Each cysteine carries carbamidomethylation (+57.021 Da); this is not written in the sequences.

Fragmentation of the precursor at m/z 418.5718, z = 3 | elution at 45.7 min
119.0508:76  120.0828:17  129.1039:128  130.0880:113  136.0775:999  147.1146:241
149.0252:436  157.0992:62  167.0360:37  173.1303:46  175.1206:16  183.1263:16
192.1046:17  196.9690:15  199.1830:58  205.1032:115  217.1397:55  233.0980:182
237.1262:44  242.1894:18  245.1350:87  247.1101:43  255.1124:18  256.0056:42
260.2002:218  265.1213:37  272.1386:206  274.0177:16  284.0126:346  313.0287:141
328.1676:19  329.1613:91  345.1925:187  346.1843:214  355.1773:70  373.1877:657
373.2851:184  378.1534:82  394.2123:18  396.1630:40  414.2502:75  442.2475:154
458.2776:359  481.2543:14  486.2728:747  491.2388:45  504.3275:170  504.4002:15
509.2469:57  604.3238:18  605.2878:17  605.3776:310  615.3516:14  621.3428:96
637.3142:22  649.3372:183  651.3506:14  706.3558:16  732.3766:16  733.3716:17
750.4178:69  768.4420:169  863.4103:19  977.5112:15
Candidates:
1. RDTLYTMLIK 99%
Theoretical neutral mass: 1252.6849 Da
Precursor mass error: +6.9 ppm
Intensity explained: 75%
Bonds covered: 8 of 9
Protein match: Tumor necrosis factor receptor superfamily member 10B (TNFRSF10B, O14763)
Location: 379-388
Taxon: Homo sapiens
Neutral mass: 1252.694 Da
Peak assignments: y1 = 147.11 | y2 = 260.20 | y3 = 373.29 | y4 = 504.33 | y5 = 605.38 | y6 = 768.44 | b2 = 272.14 | b3 = 373.19 | b4 = 486.27 | b5 = 649.34 | y1-H2O = 129.10 | y1-NH3 = 130.09 | y2-H2O = 242.19 | b2-NH3 = 255.11 | b3-H2O = 355.18 | b6-H2O = 732.38 | b7-H2O = 863.41 | a3 = 345.19 | a4 = 458.28 | a5 = 621.34 | internal TM-CO = 205.10 | internal ML-CO = 217.14 | internal TM = 233.10 | internal YT-CO = 237.13 | internal ML = 245.14 | internal YT-H2O = 247.11 | internal YT = 265.12 | internal TML = 346.18 | internal YTM-H2O = 378.15 | internal YTM = 396.16 | internal LYTM = 509.25 | Imm-Y = 136.08

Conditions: Sample from Homo sapiens. The method of fragmentation was HCD.